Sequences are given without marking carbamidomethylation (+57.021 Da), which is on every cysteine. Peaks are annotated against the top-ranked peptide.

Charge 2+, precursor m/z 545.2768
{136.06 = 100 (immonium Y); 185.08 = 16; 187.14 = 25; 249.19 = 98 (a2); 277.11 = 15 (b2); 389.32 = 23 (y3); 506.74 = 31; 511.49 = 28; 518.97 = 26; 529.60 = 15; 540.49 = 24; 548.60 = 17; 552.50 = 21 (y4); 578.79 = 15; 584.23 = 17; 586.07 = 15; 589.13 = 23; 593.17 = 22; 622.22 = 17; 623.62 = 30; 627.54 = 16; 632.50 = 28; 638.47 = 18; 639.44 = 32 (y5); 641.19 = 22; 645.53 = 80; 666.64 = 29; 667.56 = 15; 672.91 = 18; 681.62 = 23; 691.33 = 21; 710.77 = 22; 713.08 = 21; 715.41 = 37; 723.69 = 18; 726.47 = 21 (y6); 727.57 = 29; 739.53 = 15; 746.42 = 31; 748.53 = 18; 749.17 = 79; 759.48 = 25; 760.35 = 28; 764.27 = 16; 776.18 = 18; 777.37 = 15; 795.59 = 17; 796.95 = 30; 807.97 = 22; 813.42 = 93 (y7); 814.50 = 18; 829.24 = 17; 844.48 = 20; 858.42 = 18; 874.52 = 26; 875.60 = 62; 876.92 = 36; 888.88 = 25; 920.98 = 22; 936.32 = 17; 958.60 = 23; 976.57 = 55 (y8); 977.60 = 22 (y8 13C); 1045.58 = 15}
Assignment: LYSSSYLEK
Confidence: 99%
Backbone bonds with an ion: 6 of 8
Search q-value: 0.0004
Source protein: Triosephosphate isomerase (tpiA, P57393)
Location: 28-36
Measured neutral mass: 1088.539 Da

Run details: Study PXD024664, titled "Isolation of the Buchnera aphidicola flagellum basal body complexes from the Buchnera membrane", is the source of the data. Source organism: Buchnera aphidicola str. APS (Acyrthosiphon pisum). Digest: trypsin. What were the spectra measured on? Orbitrap Fusion. Low-resolution MS/MS; allow 0.5 m/z on fragment masses.